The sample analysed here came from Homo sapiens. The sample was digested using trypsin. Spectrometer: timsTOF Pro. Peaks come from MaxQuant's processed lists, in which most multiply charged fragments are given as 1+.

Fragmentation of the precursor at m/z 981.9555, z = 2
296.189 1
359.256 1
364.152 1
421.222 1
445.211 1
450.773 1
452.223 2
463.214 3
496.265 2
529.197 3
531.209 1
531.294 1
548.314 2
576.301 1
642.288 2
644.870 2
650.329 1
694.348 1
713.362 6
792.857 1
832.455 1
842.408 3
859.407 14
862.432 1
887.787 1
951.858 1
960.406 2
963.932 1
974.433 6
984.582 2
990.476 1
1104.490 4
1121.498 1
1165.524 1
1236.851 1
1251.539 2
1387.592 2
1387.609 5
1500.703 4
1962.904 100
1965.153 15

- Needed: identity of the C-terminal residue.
  R (arginine).

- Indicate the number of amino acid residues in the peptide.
  15 amino acid residues.

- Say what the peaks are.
  452.223 [y3+ +NYR] | 859.407 [y6+ +PYF] | 974.433 [y7+ +D] | 1121.498 [y8+ +F] | 1387.609 [y10+ +HE] | 1500.703 [y11+ +I] | 364.152 [b3+ +FES] | 463.214 [b4+ +V] | 576.301 [b5+ +I] | 713.362 [b6+ +H] | 842.408 [b7+ +E] | 1104.490 [b9+ +FD] | 445.211 [b4-H2O+] | 1962.904 [precursor+]

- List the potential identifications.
  FESVIHEFDPYFNYR
Match probability: 99%
Alternatives: none